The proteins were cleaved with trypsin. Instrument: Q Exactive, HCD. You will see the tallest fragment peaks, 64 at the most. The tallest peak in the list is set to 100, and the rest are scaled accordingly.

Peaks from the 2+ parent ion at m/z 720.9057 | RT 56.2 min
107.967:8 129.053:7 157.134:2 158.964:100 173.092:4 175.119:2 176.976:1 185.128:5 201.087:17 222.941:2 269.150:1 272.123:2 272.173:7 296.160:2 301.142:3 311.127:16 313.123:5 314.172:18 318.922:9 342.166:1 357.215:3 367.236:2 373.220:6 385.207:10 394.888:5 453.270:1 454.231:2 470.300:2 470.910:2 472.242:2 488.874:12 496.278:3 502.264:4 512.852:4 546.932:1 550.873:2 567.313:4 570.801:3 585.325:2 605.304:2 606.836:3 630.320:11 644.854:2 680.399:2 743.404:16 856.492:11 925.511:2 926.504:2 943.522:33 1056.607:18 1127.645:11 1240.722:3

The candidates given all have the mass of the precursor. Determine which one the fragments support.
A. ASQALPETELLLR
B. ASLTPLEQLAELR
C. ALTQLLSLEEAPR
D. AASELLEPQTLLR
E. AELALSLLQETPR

E

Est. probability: 99%
Identified fragments: 157.134: int. LA-CO, 173.092: a2, 175.119: y1, 185.128: int. LA, 201.087: b2, 272.173: y2, 296.160: b3-H2O, 314.172: b3, 357.215: a4, 373.220: y3, 385.207: b4, 472.242: int. LQET, 502.264: y4, 567.313: b6-H2O, 585.325: b6, 630.320: y5, 680.399: b7-H2O, 743.404: y6, 856.492: y7, 925.511: y8-H2O, 926.504: y8-NH3, 943.522: y8, 1056.607: y9, 1127.645: y10, 1240.722: y11